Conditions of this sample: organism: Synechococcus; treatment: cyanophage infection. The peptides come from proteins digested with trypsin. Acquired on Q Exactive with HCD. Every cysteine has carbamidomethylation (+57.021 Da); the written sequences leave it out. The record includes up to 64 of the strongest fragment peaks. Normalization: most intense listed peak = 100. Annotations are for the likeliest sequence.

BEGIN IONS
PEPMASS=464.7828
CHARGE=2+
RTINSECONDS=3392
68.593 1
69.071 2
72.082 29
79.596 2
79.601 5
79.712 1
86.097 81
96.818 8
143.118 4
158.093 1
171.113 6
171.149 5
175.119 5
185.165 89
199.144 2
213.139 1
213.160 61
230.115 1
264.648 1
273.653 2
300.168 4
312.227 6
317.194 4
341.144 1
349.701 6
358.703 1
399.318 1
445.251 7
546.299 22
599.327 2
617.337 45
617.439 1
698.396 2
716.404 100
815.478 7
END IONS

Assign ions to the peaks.
175.12 is y1 +R; 317.19 is y3 +AA; 445.25 is y4 +Q; 546.30 is y5 +T; 273.65 is y5++; 617.34 is y6 +A; 716.40 is y7 +V; 358.70 is y7++; 815.48 is y8 +V; 213.16 is b2 +IV; 312.23 is b3 +V; 158.09 is y1-NH3; 300.17 is y3-NH3; 264.65 is y5-H2O++; 599.33 is y6-H2O; 698.40 is y7-H2O; 349.70 is y7-H2O++; 185.17 is a2; 143.12 is VA-CO internal; 171.11 is VA internal; 171.15 is VV-CO internal; 199.14 is VV internal; 230.12 is TQ internal; 72.08 is imm(V); 86.10 is imm(L/I)

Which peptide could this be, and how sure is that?
- IVVATQAAR, probability 99%